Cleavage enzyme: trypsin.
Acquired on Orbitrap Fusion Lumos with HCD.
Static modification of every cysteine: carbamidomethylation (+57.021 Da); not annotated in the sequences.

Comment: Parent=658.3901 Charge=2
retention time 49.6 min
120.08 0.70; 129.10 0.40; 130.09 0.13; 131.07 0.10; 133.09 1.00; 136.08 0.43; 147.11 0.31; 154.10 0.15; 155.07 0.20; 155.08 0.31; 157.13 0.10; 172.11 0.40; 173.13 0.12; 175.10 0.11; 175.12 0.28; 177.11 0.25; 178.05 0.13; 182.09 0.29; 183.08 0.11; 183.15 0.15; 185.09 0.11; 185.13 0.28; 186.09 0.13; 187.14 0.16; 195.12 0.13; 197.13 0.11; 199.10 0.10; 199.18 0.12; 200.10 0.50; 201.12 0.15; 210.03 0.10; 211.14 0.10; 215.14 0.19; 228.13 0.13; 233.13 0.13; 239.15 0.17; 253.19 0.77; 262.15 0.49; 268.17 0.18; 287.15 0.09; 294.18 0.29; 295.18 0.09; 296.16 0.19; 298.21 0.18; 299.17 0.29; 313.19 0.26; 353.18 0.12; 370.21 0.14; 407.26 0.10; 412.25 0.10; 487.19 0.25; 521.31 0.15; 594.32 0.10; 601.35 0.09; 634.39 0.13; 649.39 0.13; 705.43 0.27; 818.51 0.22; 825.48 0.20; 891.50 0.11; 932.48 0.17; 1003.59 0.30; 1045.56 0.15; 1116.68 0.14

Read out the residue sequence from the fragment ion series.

The precursor sits at m/z 658.3901 with charge 2+, so the neutral mass is 1314.766 Da.

We read the y series from the C-terminus, starting from water plus a proton (19.018):
y1 147.11: +128.09 = K
y2 294.18: +147.07 = F
y3 407.26: +113.08 = L/I
y4 521.31: +114.05 = N
y5 634.39: +113.08 = L/I
y6 705.43: +71.04 = A
y7 818.51: +113.08 = L/I
y9 1003.59: +185.08 = a gap that could be A + N, or G + Q
y10 1116.68: +113.09 = L/I
Gap from the last y ion to MH+: 199.09 = a gap that could be A + Q

The b series is read from the N-terminus and starts from a proton (1.007):
b2 200.10: +199.09 = a gap that could be A + Q
b3 313.19: +113.09 = L/I
b4 370.21: +57.02 = G

Given the precursor mass, the b ion at 370.21 and the y ion at 818.51 break bonds that are 128.06 apart: Q

From these steps alone: [199.09 Da]LGQLALNLFK. Leu and Ile weigh the same, so both are written L.

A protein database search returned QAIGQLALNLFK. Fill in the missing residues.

199.09 Da is QA, whose residues add up to 199.096.
Total: 1314.766 Da calculated, 1314.766 Da from the precursor.

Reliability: 99%
Peaks accounted for:
147.11: y1
294.18: y2
407.26: y3
521.31: y4
634.39: y5
705.43: y6
818.51: y7
1003.59: y9
1116.68: y10
200.10: b2
313.19: b3
370.21: b4
129.10: y1-H2O
130.09: y1-NH3
182.09: b2-H2O
183.08: b2-NH3
295.18: b3-H2O
296.16: b3-NH3
353.18: b4-NH3
594.32: b6-NH3
891.50: b9-H2O
172.11: a2
649.39: parent-H2O++
298.21: internal-LAL
299.17: internal-IGQ
412.25: internal-IGQL
120.08: F immonium